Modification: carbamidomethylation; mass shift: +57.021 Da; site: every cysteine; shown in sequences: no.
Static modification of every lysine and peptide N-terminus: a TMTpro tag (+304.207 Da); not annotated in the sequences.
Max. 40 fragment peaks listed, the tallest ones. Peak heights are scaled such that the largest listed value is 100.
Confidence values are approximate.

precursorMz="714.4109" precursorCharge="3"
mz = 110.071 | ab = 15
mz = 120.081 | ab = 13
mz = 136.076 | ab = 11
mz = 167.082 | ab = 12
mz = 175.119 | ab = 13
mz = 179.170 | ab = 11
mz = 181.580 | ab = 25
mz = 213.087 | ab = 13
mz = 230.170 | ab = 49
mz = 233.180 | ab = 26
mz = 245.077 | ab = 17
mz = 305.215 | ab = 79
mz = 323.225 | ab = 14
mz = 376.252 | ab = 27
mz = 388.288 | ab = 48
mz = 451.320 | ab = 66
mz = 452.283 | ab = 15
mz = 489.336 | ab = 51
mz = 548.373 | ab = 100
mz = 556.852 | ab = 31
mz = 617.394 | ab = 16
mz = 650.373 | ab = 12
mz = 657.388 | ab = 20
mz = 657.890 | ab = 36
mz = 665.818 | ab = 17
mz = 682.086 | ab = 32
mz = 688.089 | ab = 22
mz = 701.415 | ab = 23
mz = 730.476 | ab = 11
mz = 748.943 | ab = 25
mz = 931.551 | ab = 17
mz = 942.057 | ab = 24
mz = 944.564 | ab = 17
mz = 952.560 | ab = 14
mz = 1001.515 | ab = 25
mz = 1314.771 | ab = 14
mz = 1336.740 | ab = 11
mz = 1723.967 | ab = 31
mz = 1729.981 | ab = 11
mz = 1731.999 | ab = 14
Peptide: FKIDSNIS(+79.97)PK
Estimated confidence: 99%
Molecular formula: C76[13C]21H161N16[15N]6O28P
Calculated monoisotopic mass: 2140.2115 Da
Mass error: -0.3 ppm
Cleavages seen: 5 of 9
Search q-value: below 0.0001
Source protein: ESF1 homolog (ESF1, Q9H501)
Fragment annotation:
mz = 110.071 | ab = 15 | ion = n/a
mz = 120.081 | ab = 13 | ion = F immonium
mz = 136.076 | ab = 11 | ion = n/a
mz = 167.082 | ab = 12 | ion = n/a
mz = 175.119 | ab = 13 | ion = n/a
mz = 179.170 | ab = 11 | ion = n/a
mz = 181.580 | ab = 25 | ion = n/a
mz = 213.087 | ab = 13 | ion = n/a
mz = 230.170 | ab = 49 | ion = n/a
mz = 233.180 | ab = 26 | ion = n/a
mz = 245.077 | ab = 17 | ion = n/a
mz = 305.215 | ab = 79 | ion = whole tag
mz = 323.225 | ab = 14 | ion = n/a
mz = 376.252 | ab = 27 | ion = n/a
mz = 388.288 | ab = 48 | ion = n/a
mz = 451.320 | ab = 66 | ion = y1
mz = 452.283 | ab = 15 | ion = b1
mz = 489.336 | ab = 51 | ion = n/a
mz = 548.373 | ab = 100 | ion = y2
mz = 556.852 | ab = 31 | ion = b4++
mz = 617.394 | ab = 16 | ion = y3-H3PO4
mz = 650.373 | ab = 12 | ion = n/a
mz = 657.388 | ab = 20 | ion = b6++
mz = 657.890 | ab = 36 | ion = n/a
mz = 665.818 | ab = 17 | ion = n/a
mz = 682.086 | ab = 32 | ion = n/a
mz = 688.089 | ab = 22 | ion = n/a
mz = 701.415 | ab = 23 | ion = n/a
mz = 730.476 | ab = 11 | ion = y4-H3PO4
mz = 748.943 | ab = 25 | ion = n/a
mz = 931.551 | ab = 17 | ion = y6-H3PO4
mz = 942.057 | ab = 24 | ion = n/a
mz = 944.564 | ab = 17 | ion = n/a
mz = 952.560 | ab = 14 | ion = n/a
mz = 1001.515 | ab = 25 | ion = n/a
mz = 1314.771 | ab = 14 | ion = n/a
mz = 1336.740 | ab = 11 | ion = n/a
mz = 1723.967 | ab = 31 | ion = n/a
mz = 1729.981 | ab = 11 | ion = n/a
mz = 1731.999 | ab = 14 | ion = n/a

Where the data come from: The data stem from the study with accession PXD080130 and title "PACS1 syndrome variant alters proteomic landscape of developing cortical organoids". Organism of origin: Homo sapiens. Sample conditions: material: cortical organoids. Peptides were produced with trypsin as the protease. Acquired on Orbitrap Fusion Lumos with HCD.